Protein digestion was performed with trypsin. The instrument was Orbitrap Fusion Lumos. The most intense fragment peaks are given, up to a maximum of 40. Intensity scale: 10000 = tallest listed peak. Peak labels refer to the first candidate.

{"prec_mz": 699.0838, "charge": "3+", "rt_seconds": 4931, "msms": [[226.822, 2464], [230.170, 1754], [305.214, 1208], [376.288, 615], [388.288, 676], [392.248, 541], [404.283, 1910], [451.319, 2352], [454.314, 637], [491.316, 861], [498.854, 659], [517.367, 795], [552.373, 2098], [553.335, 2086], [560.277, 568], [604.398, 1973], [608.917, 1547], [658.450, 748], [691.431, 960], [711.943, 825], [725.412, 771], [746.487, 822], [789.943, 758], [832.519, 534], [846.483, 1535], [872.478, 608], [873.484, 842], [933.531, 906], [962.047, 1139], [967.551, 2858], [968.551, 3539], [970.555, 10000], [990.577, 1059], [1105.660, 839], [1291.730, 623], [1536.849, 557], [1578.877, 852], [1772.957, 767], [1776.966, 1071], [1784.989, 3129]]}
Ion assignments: 560.277 is y5; 1105.660 is y7 +K(tmtpro)L; 553.335 is y7^2; 1291.730 is y9 +AD; 1578.877 is y12 +SSI; 789.943 is y12^2; 846.483 is y13^2 +L; 404.283 is b1 +(tmtpro)-V; 517.367 is b2 +L; 604.398 is b3 +S; 691.431 is b4 +S; 990.577 is b7 +IAD; 711.943 is b8^2 +K(tmtpro); 832.519 is b10^2 +LQ; 376.288 is a1; 305.214 is intact tag
Top candidate: (tmtpro)-VLSSIADK(tmtpro)LQAGER, near certain
Modified residues: a TMTpro tag on the N-terminus and a TMTpro tag on K8; Monoisotopic mass: 2094.2294 Da; Matched intensity: 29%; Observed mass: 2094.230 Da; Order taken from the database: A6-D7, A11-R14